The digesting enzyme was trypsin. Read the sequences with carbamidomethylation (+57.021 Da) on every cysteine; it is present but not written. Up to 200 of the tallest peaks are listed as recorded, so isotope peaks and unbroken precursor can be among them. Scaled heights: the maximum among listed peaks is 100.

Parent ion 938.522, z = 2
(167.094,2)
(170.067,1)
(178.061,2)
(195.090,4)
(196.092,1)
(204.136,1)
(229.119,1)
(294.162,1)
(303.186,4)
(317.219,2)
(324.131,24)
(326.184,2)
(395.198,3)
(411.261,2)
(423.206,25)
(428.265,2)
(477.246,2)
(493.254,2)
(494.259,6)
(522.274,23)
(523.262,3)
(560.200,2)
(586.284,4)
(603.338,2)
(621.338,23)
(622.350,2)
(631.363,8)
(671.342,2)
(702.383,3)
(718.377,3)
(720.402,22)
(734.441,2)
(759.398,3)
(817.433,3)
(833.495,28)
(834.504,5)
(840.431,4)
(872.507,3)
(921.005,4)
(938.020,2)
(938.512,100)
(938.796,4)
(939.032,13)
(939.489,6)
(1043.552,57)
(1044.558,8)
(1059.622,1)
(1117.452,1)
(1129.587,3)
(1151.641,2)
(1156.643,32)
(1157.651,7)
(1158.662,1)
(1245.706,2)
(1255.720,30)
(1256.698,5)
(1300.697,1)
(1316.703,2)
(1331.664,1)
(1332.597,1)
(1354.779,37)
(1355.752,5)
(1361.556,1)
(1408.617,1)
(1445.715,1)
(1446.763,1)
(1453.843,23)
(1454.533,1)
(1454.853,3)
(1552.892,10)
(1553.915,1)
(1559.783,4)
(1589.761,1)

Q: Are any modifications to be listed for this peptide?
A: No reportable modification.

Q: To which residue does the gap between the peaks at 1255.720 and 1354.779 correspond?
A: Measured gap 99.059 versus residue mass 99.068: a match to valine (V).

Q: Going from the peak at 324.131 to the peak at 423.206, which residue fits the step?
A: Measured gap 99.075 versus residue mass 99.068: a match to valine (V).

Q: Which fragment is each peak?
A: y2 +GK = 204.136, y3 +L = 317.219, y5 +WQ = 631.363, y6 +S = 718.377, y7 +V = 817.433, y9 +PE = 1043.552, y10 +I = 1156.643, y11 +V = 1255.720, y12 +V = 1354.779, y13 +V = 1453.843, y14 +V = 1552.892, b2 +GH = 195.090, b3 +E = 324.131, b4 +V = 423.206, b5 +V = 522.274, b6 +V = 621.338, b7 +V = 720.402, b8 +I = 833.495, b10 +PE = 1059.622, b12 +VS = 1245.706, b14 +WQ = 1559.783, y4-NH3 = 428.265, b6-H2O = 603.338, b7-H2O = 702.383, a2 = 167.094, precursor++ = 938.512, internal EV = 229.119, b6 isotope = 622.350, b8 isotope = 834.504, y9 isotope = 1044.558, y10 isotope = 1157.651, y10 2nd isotope = 1158.662, y13 isotope = 1454.853, y14 isotope = 1553.915

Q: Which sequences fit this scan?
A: GHEVVVVIPEVSWQLGK
Probability: 99%